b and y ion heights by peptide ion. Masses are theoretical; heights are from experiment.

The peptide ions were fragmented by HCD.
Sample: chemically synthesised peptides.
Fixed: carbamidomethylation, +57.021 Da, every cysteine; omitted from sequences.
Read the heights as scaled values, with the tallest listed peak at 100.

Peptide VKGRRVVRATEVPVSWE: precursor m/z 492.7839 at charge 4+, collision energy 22
148.060/48 = y1
334.140/11 = y2
421.172/2 = y3
451.281/4 = b12³⁺
483.632/5 = b13³⁺
516.655/44 = b14³⁺
545.665/100 = b15³⁺
607.692/38 = b16³⁺
676.418/2 = b12²⁺
774.478/2 = b14²⁺
817.994/5 = b15²⁺

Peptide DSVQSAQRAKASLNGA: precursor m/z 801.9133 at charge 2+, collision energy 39
147.076/26 = y2
203.066/100 = b2
261.119/34 = y3
302.135/13 = b3
571.799/22 = b11²⁺
615.315/17 = b12²⁺
757.390/14 = b15²⁺
872.422/38 = b8
887.506/19 = y9
943.459/16 = b9
1015.564/17 = y10
1071.554/39 = b10
1086.601/28 = y11
1173.633/56 = y12
1301.692/23 = y13

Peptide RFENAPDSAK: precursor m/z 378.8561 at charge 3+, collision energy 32
147.113/24 = y1
218.150/15 = y2
259.134/22 = y5²⁺
304.177/23 = b2
305.182/35 = y3
415.693/3 = b7²⁺
420.209/22 = y4
433.219/47 = b3
517.262/47 = y5
547.262/100 = b4
618.299/8 = b5

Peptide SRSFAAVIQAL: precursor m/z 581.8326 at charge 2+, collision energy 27
132.102/12 = y1
203.139/27 = y2
244.140/1 = b2
310.661/1 = b6²⁺
331.198/12 = y3
360.195/19 = b7²⁺
416.737/29 = b8²⁺
444.282/5 = y4
478.241/1 = b4
480.767/15 = b9²⁺
516.285/19 = b10²⁺
543.350/1 = y5
549.278/3 = b5
620.315/20 = b6
719.383/100 = b7
832.468/59 = b8
960.526/44 = b9
1031.563/8 = b10

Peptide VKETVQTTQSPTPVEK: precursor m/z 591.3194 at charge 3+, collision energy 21
147.113/5 = y1
228.171/9 = b2
236.642/1 = y4²⁺
276.155/5 = y2
335.692/32 = y6²⁺
343.198/9 = b6²⁺
357.213/2 = b3
379.208/26 = y7²⁺
393.721/9 = b7²⁺
443.237/21 = y8²⁺
444.245/18 = b8²⁺
458.261/10 = b4
472.277/16 = y4
493.761/14 = y9²⁺
508.275/31 = b9²⁺
544.285/12 = y10²⁺
551.791/42 = b10²⁺
557.329/18 = b5
573.324/6 = y5
600.317/4 = b11²⁺
608.314/17 = y11²⁺
650.841/5 = b12²⁺
657.849/4 = y12²⁺
670.377/100 = y6
685.388/17 = b6
748.901/3 = b14²⁺
757.409/86 = y7
772.894/5 = y14²⁺
786.436/14 = b7
813.423/3 = b15²⁺
836.941/3 = y15²⁺
885.468/46 = y8
887.483/18 = b8
986.515/7 = y9
1015.542/10 = b9
1087.563/5 = y10
1102.574/9 = b10

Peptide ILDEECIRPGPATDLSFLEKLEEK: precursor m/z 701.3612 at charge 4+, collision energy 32
147.113/42 = y1
216.131/9 = y5³⁺
227.175/80 = b2
276.155/30 = y2
342.202/17 = b3
405.198/11 = y3
444.755/10 = y7²⁺
518.282/33 = y4
518.290/33 = y8²⁺
561.806/18 = y9²⁺
618.348/19 = y10²⁺
644.014/8 = y17³⁺
646.377/21 = y5
726.385/6 = y12²⁺
735.052/9 = y19³⁺
775.420/38 = y6
778.067/10 = y20³⁺
784.375/10 = b14²⁺
810.430/8 = y14²⁺
821.081/18 = y21³⁺
859.423/100 = y22³⁺
887.467/25 = y16²⁺
888.504/37 = y7
897.118/35 = y23³⁺
965.518/18 = y17²⁺
1022.060/12 = y18²⁺
1029.503/11 = b8
1035.572/23 = y8
1102.075/14 = y19²⁺
1122.604/39 = y9

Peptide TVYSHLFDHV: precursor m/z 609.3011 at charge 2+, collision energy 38
118.086/11 = y1
201.123/88 = b2
255.145/100 = y2
370.172/43 = y3
384.195/28 = y6²⁺
427.711/34 = y7²⁺
451.219/7 = b4
509.243/15 = y8²⁺
517.241/54 = y4
588.278/14 = b5
630.325/70 = y5
701.362/14 = b6
767.383/33 = y6
854.416/41 = y7
1017.479/46 = y8

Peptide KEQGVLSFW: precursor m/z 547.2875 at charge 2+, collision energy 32
205.097/100 = y1
258.145/4 = b2
352.166/39 = y2
371.708/2 = b7²⁺
386.203/7 = b3
439.198/3 = y3
443.225/3 = b4
542.293/25 = b5
552.282/3 = y4
655.377/20 = b6
742.409/27 = b7
889.478/35 = b8

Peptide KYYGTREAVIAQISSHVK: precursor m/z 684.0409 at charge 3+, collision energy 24
147.113/27 = y1
246.181/13 = y2
292.166/9 = b2
470.272/7 = y4
485.243/11 = b8²⁺
534.777/22 = b9²⁺
557.304/24 = y5
591.319/33 = b10²⁺
626.838/33 = b11²⁺
641.362/8 = y12²⁺
670.388/30 = y6
690.867/36 = b12²⁺
747.409/22 = b13²⁺
798.447/35 = y7
869.484/32 = y8
879.979/73 = y16²⁺
952.505/12 = b17²⁺
961.510/100 = y17²⁺
982.568/11 = y9